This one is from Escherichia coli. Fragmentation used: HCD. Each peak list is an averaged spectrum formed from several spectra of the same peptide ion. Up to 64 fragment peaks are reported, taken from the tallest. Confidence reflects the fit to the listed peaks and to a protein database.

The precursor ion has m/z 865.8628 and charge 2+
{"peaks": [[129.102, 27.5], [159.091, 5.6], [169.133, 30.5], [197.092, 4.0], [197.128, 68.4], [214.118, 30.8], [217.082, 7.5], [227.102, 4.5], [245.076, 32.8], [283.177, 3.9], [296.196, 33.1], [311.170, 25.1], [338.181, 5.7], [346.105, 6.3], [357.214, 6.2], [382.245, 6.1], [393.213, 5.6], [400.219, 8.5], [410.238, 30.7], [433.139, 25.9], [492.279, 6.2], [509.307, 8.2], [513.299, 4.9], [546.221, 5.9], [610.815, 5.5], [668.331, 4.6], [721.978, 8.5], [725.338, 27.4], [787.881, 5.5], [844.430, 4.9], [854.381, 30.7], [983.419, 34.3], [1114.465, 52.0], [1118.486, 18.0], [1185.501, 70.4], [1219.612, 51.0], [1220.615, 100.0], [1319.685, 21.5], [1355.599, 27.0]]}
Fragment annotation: 338.181: y2 +YR; 725.338: y6; 854.381: y7 +E; 983.419: y8 +E; 1114.465: y9 +M; 1185.501: y10 +A; 1355.599: y12 +GL; 245.076: b2 +DE; 433.139: b4 +MG; 546.221: b5 +L; 217.082: a2
Sequence: DEMGLAMEEGC(cam)GIYR, probability 99%
Modifications: carbamidomethylation on C11
Chemical formula: C70H111N19O26S3
Share of listed intensity explained: 37%
Protein match: Fumarate reductase flavoprotein subunit (frdA, P00363)
Location: 454-468
Species: Escherichia coli